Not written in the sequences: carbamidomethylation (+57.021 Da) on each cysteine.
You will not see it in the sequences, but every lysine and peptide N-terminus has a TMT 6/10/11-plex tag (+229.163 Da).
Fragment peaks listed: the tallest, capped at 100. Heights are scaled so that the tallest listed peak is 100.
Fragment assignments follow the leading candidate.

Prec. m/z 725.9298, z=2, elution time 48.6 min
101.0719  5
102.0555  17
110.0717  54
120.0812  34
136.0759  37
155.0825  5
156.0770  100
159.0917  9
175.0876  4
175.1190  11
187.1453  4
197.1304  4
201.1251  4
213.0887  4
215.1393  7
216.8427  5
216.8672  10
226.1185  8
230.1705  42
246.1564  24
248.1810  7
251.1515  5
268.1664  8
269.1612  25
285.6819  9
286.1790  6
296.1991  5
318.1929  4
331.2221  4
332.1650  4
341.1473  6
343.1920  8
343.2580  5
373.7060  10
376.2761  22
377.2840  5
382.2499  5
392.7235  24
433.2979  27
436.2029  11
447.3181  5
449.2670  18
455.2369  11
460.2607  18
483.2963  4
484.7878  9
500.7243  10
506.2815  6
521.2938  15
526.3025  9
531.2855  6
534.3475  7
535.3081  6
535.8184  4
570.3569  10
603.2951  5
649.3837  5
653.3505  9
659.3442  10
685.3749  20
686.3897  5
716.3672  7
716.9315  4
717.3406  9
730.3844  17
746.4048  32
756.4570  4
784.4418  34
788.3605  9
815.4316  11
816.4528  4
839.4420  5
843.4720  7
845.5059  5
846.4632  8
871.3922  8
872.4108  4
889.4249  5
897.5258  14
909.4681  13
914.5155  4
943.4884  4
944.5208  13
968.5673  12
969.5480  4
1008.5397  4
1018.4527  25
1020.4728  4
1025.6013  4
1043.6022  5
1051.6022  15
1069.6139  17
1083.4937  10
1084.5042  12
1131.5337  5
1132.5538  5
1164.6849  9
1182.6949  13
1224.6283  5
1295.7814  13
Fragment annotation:
mz,ion
156.0770,y_1
269.1612,y_2
382.2499,y_3
483.2963,y_4
331.2221,b_1
460.2607,b_2
685.3749,b_4
784.4418,b_5
897.5258,b_6
968.5673,b_7
1069.6139,b_8
1182.6949,b_9
1295.7814,b_10
251.1515,y_2-H2O
1051.6022,b_8-H2O
1164.6849,b_9-H2O
716.9315,precursor-H2O 2+
268.1664,int(LAT-H2O)
286.1790,int(LAT)
101.0719,imm. Q
102.0555,imm. E
110.0717,imm. H
230.1705,tag ion
Plausible peptides:
  TEPQVLATLLH - 99%
Modified residues: only the fixed ones; Formula: C63[13C]4H112N15[15N]O19; Theoretical neutral mass: 1449.8394 Da; Precursor error: +3.9 ppm; Backbone bonds with an ion: 9 of 10; From protein: Importin 4 (Predicted), isoform CRA_b (Ipo4, A6KH24); Protein positions: 977-987; Peptide ends: one end was not made by the enzyme; Residues the ladder does not order: P3-Q4

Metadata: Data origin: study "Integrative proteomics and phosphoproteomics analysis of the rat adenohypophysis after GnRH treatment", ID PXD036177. Biological source: Rattus norvegicus. Recorded for this sample: material: adenohypophysis; multiplexed conditions: negative control and GnRH (gonadorelin) treated. The protein sample was treated with trypsin for digestion. Setup: Q Exactive HF, HCD.